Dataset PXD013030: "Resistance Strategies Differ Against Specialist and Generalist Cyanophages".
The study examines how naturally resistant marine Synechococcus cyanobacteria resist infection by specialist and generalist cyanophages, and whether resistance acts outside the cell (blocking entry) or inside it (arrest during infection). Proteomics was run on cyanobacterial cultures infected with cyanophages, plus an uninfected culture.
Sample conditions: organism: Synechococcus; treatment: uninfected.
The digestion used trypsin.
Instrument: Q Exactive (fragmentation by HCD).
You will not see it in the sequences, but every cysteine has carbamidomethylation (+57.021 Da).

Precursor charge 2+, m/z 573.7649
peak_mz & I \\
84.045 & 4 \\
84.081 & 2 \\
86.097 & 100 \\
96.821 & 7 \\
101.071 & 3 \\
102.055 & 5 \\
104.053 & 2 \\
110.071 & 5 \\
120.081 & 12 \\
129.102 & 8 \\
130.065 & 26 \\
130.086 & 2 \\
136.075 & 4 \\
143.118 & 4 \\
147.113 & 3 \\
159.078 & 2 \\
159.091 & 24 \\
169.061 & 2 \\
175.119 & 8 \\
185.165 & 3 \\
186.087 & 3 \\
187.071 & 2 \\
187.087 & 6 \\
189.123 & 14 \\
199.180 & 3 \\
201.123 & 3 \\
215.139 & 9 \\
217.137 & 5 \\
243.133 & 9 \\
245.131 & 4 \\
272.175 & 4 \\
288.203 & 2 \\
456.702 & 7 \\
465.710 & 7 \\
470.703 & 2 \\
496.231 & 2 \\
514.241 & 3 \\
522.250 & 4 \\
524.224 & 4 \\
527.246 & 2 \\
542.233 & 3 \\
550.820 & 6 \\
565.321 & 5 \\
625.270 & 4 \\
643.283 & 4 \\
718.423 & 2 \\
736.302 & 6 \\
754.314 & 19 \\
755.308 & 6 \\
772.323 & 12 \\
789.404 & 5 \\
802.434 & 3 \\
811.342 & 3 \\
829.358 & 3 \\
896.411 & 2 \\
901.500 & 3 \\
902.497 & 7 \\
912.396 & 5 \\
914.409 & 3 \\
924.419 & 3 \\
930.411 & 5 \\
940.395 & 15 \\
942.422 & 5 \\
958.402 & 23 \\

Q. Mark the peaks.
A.
mz,ion
189.123,y(2)
187.071,b(2)
542.233,b(5)
643.283,b(6)
772.323,b(7)
958.402,b(8)
169.061,b(2)-H2O
524.224,b(5)-H2O
625.270,b(6)-H2O
754.314,b(7)-H2O
940.395,b(8)-H2O
470.703,b(8)-H2O++
527.246,b(9)-H2O++
102.055,a(1)
159.078,a(2)
514.241,a(5)
930.411,a(8)
84.045,immonium E-H2O
86.097,immonium L/I
110.071,immonium H
120.081,immonium F
159.091,immonium W

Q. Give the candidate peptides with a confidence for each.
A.
1. EGAFHTEWLG (prob. 99%)

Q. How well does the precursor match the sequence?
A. From the calculated m/z, 573.7644, an error of +0.9 ppm follows.

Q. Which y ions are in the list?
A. y2.